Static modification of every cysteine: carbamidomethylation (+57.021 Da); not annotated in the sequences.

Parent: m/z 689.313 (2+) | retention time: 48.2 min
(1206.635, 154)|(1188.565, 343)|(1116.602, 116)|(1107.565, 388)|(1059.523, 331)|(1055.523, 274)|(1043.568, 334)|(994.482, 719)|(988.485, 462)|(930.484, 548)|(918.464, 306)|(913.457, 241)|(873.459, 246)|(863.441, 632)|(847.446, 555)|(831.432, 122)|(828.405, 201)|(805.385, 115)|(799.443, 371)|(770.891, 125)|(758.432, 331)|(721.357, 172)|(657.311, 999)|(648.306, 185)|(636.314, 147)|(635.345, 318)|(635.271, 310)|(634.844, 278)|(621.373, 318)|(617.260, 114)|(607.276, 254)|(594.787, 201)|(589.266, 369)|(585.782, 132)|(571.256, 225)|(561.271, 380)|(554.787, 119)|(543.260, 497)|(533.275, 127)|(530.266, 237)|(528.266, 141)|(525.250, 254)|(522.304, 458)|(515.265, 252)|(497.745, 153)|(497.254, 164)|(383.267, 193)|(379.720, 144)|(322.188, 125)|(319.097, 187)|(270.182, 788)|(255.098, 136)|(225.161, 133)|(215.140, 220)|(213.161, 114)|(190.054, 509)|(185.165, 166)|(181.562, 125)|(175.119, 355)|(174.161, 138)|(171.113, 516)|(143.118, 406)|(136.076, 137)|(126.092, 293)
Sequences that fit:
1. (ac)-M(ox)EADDHVSLFR (confident)
Share of listed intensity explained: 30% | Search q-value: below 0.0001 | Protein match: Vacuolar protein sorting-associated protein 68 (VPS68, Q12016) | Taxon: Saccharomyces cerevisiae | Observed mass: 1376.611 Da
Explained peaks: y1+ (175.12) | y2+ (322.19) | y4+ (522.30) | y5+ (621.37) | y6+ (758.43) | y6++ (379.72) | y7+ (873.46) | y8+ (988.49) | y9+ (1059.52) | y9++ (530.27) | y10+ (1188.57) | y10++ (594.79) | b1+ (190.05) | b2+ (319.10) | y10-H2O++ (585.78) | b2-CH4SO+ (255.10) | precursor-CH4SO++ (657.31)

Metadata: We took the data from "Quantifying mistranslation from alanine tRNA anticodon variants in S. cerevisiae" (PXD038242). Derived from Saccharomyces cerevisiae. Sample details: material: cells; medium: medium lacking leucine and uracil. Peptides were generated by digestion with trypsin. The measurements used Orbitrap Eclipse as the mass spectrometer and HCD for fragmentation.